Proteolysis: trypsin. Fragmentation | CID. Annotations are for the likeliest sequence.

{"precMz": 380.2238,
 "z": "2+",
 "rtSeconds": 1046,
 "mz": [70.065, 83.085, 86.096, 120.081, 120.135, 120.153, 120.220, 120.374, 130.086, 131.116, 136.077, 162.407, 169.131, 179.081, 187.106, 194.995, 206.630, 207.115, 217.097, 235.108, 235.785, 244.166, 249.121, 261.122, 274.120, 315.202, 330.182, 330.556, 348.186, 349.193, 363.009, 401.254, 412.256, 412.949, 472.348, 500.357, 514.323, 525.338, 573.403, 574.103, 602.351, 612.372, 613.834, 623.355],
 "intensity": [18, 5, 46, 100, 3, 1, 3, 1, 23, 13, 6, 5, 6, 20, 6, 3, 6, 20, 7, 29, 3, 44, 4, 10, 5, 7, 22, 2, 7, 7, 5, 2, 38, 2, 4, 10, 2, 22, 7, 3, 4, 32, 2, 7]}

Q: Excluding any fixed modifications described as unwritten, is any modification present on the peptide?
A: Modifications to report: none.

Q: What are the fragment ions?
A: 70.065 is imm(P), 86.096 is imm(L/I), 120.081 is imm(F), 130.086 is y1-NH3+, 206.630 is y4++, 207.115 is a2+, 217.097 is b2-H2O+, 235.108 is b2+, 244.166 is y2+, 315.202 is y3+, 330.182 is b3-H2O+, 348.186 is b3+, 412.256 is y4+, 525.338 is y5+, 612.372 is y6+

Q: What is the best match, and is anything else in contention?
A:
1. FSIPAPK: secure, 98%